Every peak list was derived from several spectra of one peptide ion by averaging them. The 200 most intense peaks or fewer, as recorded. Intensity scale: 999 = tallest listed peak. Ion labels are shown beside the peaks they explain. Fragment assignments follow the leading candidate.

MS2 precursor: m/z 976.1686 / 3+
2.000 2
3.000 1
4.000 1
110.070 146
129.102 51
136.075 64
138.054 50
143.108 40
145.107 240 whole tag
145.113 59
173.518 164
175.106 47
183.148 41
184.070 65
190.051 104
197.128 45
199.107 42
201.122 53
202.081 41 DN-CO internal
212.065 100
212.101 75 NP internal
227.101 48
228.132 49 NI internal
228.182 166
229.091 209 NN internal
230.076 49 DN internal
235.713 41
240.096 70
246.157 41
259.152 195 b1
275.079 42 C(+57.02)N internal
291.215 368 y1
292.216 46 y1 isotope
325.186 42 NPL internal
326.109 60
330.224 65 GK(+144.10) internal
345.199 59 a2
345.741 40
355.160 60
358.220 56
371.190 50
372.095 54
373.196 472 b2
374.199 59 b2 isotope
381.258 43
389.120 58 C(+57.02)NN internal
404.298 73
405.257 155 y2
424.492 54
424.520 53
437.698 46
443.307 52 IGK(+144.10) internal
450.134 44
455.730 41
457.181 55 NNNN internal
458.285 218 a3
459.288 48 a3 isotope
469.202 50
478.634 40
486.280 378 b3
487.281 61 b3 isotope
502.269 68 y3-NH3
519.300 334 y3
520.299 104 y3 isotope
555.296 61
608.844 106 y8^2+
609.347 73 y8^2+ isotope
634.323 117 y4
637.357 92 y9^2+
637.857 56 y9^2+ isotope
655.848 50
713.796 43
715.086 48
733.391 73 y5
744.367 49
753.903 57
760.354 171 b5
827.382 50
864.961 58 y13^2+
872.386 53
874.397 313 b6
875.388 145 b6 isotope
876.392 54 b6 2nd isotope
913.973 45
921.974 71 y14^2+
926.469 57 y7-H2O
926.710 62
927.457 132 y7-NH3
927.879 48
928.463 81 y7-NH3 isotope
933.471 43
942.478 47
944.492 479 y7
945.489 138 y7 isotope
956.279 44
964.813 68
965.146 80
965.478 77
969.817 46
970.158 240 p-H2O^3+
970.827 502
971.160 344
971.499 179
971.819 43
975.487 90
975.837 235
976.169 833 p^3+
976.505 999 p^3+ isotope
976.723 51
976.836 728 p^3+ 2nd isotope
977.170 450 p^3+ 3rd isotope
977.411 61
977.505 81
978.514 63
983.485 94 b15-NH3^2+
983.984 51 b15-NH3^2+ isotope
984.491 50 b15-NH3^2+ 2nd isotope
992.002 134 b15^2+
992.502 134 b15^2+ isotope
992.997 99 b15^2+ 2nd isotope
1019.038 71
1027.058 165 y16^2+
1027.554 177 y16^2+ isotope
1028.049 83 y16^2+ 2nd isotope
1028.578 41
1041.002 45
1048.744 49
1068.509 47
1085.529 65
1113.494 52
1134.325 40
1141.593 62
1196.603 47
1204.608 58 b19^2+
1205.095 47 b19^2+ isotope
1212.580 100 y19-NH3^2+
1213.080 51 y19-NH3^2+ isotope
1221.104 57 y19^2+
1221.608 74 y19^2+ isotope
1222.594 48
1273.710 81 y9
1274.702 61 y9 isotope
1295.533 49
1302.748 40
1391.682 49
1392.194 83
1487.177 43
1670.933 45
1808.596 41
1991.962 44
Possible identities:
  (+144.10)-NNIC(+57.02)NNPLNNNNIGK(+144.10)PNVDNNK(+144.10)	near certain
Modifications: an iTRAQ 4-plex tag on the N-terminus, carbamidomethylation on C4, an iTRAQ 4-plex tag on K15 and an iTRAQ 4-plex tag on K22
Elemental formula: C112[13C]9H200N39[15N]3O40S
Calculated mass: 2925.4841 Da
Intensity explained: 65%
Bonds covered: 15 of 21
Residues the ladder does not order: C4-N5, P7-L8, N10-I13, P16-N17

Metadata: Organism(s): Plasmodium falciparum. Fragmentation was carried out by HCD.